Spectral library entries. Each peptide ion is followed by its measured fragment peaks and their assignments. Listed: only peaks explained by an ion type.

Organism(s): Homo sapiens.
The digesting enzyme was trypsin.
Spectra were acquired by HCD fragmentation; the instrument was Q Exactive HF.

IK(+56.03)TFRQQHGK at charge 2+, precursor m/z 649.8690
1001.527[100] [y8]
641.362[98] [precursor-NH3^2]
958.546[90] [b7]
204.134[86] [y2]
640.867[83] [precursor-H2O^2]
110.072[81] [imm H]
593.328[71] [y9^2]
341.193[61] [y3]
298.212[56] [b2]
576.817[52] [b9^2]
1095.606[51] [b8]
548.306[34] [b8^2]
984.508[28] [y8-NH3]
930.548[28] [a7]
129.102[21] [y1-H2O]
585.319[19] [y9-NH3^2 iso1]
584.818[19] [y9-NH3^2]
900.477[18] [y7]
1067.605[18] [a8]
399.259[17] [b3]
830.486[16] [b6]
186.124[14] [y2-H2O]
702.427[12] [b5]
195.088[12] [internal-HG]
479.775[12] [b7^2]
753.409[12] [y6]
323.184[11] [y3-H2O]
Posterior probability: 90%

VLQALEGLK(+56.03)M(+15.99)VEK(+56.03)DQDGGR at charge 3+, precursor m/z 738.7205
960.438[100] [y8]
1059.512[69] [y9]
647.274[67] [y6]
831.397[61] [y7]
289.162[45] [y3]
185.165[42] [a2]
1206.543[37] [y10]
532.247[35] [y5]
1142.544[30] [y10-CH4SO]
341.220[27] [b3]
213.160[26] [b2]
404.189[21] [y4]
412.257[21] [b4]
313.188[19] [internal-LQA]
355.234[18] [internal-GLK(+56.03)]
175.119[18] [y1]
695.834[15] [y11^2]
824.497[14] [b8]
157.134[14] [internal-AL-CO]
242.150[13] [internal-LQ]
1390.672[12] [y11]
525.341[12] [b5]
711.407[11] [b7]
171.113[10] [internal-GL]
484.278[10] [internal-EGLK(+56.03)]
300.156[9] [internal-K(+56.03)D]
515.223[9] [y5-NH3]
232.141[9] [y2]
185.129[9] [internal-AL]
Posterior probability: 90%